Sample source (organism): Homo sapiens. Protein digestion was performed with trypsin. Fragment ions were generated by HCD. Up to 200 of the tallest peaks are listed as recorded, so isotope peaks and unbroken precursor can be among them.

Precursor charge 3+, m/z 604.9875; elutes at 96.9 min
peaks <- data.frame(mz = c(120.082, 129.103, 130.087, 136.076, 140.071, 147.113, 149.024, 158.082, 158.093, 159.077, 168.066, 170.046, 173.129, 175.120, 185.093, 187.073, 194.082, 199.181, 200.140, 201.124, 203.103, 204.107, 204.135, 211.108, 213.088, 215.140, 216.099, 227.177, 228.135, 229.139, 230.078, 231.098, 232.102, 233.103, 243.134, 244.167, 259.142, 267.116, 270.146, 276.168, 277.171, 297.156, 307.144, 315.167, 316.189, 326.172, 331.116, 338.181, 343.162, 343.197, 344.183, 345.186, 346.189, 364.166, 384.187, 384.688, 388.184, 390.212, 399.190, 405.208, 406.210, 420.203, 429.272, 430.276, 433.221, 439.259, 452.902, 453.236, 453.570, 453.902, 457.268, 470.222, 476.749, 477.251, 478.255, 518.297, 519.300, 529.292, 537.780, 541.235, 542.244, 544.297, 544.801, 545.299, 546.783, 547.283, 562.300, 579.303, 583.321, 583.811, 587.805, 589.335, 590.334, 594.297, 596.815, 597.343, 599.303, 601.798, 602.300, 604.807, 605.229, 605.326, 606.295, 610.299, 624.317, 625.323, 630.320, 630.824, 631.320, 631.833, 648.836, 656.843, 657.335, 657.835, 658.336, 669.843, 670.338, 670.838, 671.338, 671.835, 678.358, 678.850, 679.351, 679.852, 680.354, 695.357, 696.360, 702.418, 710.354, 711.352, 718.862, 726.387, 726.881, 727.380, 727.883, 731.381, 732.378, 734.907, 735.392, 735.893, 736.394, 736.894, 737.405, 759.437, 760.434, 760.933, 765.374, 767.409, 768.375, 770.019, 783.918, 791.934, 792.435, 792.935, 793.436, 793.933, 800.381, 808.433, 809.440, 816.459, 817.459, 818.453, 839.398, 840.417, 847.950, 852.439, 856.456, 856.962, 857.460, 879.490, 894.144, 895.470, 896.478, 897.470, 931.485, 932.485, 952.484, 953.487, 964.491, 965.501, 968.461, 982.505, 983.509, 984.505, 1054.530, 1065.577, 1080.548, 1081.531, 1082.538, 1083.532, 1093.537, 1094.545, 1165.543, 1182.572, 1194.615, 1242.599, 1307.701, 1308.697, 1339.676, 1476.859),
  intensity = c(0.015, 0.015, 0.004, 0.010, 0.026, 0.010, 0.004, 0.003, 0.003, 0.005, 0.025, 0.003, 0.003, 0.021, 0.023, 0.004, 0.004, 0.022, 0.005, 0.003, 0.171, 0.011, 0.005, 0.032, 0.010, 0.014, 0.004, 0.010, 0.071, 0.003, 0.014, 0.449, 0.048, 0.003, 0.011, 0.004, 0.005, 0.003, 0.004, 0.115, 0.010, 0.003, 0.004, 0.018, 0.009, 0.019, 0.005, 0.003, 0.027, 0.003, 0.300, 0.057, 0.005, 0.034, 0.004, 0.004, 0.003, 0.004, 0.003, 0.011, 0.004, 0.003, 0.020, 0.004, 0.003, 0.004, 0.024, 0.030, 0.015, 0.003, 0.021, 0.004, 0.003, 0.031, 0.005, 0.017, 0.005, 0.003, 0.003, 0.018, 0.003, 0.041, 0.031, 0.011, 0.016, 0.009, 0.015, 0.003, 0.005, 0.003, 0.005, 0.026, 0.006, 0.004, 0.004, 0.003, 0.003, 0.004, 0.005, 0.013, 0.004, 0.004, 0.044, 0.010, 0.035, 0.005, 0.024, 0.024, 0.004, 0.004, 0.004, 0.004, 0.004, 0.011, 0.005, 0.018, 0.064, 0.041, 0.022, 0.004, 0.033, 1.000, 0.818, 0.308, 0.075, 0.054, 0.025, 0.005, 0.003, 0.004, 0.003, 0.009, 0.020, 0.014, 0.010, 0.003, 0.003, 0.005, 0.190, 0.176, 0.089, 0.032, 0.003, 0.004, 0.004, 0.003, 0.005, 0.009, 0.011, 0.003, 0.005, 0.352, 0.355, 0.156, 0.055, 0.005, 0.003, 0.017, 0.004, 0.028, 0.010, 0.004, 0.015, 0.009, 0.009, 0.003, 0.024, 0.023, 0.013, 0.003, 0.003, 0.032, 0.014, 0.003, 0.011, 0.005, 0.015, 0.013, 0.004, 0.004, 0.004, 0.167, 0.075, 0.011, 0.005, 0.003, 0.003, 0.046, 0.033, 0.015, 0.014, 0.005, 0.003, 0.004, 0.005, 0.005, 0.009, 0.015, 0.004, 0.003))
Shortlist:
  TELLPGDRDNLAIQ(deam)TR - firm, 99%
PTMs: deamidation on Q14; Formula: C76H129N23O28; Theoretical neutral mass: 1811.9377 Da; Explained intensity: 80%; Bonds covered: 14 of 15; Source protein: Insulin-like growth factor-binding protein 7 (IGFBP7, Q16270); Protein positions: 206-221; Taxon: Homo sapiens; Order not fixed by the main ion series: G6-D7
Peak labels:
158.093 y(1)-17
175.120 y(1)
199.181 internal-LL-28
200.140 internal-NL-28
203.103 a(2)
204.107 a(2) isotope
213.088 b(2)-18
215.140 internal-EL-28
227.177 internal-LL
228.135 internal-NL
229.139 internal-NL isotope
230.078 internal-DN
231.098 b(2)
232.102 b(2) isotope
233.103 b(2) 2nd isotope
243.134 internal-EL
259.142 y(2)-17
276.168 y(2)
277.171 y(2) isotope
316.189 a(3)
326.172 b(3)-18
343.162 internal-DNL
343.197 y(6)-17^2
344.183 b(3)
345.186 b(3) isotope
346.189 b(3) 2nd isotope
388.184 y(3)-17
405.208 y(3)
406.210 y(3) isotope
429.272 a(4)
430.276 a(4) isotope
439.259 b(4)-18
457.268 b(4)
518.297 y(4)
519.300 y(4) isotope
541.235 internal-PGDRD
542.244 internal-PGDRD isotope
544.297 y(9)^2
544.801 y(9)^2 isotope
545.299 y(9)^2 2nd isotope
589.335 y(5)
590.334 y(5) isotope
630.320 y(11)^2
630.824 y(11)^2 isotope
631.320 y(11)^2 2nd isotope
669.843 y(12)-18^2
670.338 y(12)-17^2
670.838 y(12)-17^2 isotope
671.338 y(12)-17^2 2nd isotope
671.835 y(12)-17^2 3rd isotope
678.850 y(12)^2
679.351 y(12)^2 isotope
679.852 y(12)^2 2nd isotope
680.354 y(12)^2 3rd isotope
702.418 y(6)
726.387 y(13)-18^2
726.881 y(13)-17^2
727.380 y(13)-17^2 isotope
727.883 y(13)-17^2 2nd isotope
735.392 y(13)^2
735.893 y(13)^2 isotope
736.394 y(13)^2 2nd isotope
736.894 y(13)^2 3rd isotope
791.934 y(14)^2
792.435 y(14)^2 isotope
792.935 y(14)^2 2nd isotope
793.436 y(14)^2 3rd isotope
816.459 y(7)
817.459 y(7) isotope
847.950 y(15)-17^2
856.456 y(15)^2
856.962 y(15)^2 isotope
857.460 y(15)^2 2nd isotope
931.485 y(8)
932.485 y(8) isotope
1093.537 b(10)-18
1094.545 b(10)-18 isotope
1339.676 y(12)-17